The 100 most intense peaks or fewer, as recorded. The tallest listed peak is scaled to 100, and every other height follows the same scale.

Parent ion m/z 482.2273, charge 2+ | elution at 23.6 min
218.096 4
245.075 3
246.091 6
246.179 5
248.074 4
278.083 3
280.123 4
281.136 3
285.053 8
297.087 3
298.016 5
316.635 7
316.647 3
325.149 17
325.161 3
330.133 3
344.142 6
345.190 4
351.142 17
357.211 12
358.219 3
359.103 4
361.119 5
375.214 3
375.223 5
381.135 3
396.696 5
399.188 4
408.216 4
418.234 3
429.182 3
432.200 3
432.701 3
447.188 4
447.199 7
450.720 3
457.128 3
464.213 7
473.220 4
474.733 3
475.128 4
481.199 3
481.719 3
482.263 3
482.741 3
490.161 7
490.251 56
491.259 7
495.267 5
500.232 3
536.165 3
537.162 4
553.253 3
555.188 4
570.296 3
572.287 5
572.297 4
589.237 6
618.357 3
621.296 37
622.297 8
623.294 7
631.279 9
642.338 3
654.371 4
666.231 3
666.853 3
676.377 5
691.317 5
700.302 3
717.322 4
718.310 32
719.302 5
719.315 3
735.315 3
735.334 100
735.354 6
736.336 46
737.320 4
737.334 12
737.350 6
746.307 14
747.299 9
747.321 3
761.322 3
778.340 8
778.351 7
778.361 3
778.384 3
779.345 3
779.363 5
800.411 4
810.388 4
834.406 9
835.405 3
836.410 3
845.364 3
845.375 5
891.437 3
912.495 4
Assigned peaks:
  246.18 y2 +VK
  375.22 y3 +E
  490.25 y4 +D
  621.30 y5 +M
  735.33 y6 +N
  834.41 y7 +V
  589.24 b5
  357.21 y3-H2O
  717.32 y6-H2O
  718.31 y6-NH3
  325.15 b3-H2O
  473.22 precursor-H2O(2+)
  218.10 internal NM-CO
  245.08 internal DE
  246.09 internal NM
  361.12 internal NMD
  490.16 internal NMDE
  491.26 y4 isotope
  622.30 y5 isotope
  719.32 y6-NH3 isotope
  736.34 y6 isotope
  737.33 y6 2nd isotope
  835.41 y7 isotope
  836.41 y7 2nd isotope
Best match: EVNMDEVK
Confidence: high
Other candidates: nothing close
Chemical formula: C39H66N10O16S | Precursor error: +2.2 ppm | Matched intensity: 54% | Backbone bonds with an ion: 6 of 7 | Protein: Glutamate dehydrogenase (NEF87_004432, A0ABY6HZ48) | Peptide ends: one end was not made by the enzyme

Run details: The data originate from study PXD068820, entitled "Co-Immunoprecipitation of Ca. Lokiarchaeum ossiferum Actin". The sample was prepared from Candidatus Lokiarchaeum ossiferum. Sample details: material: formaldehyde-crosslinked cell lysate; treatment: anti-Lokiactin antibody pull-down; extract: immunoprecipitation, on-bead digest. Proteins were subjected to digestion with trypsin. Data were collected on timsTOF HT.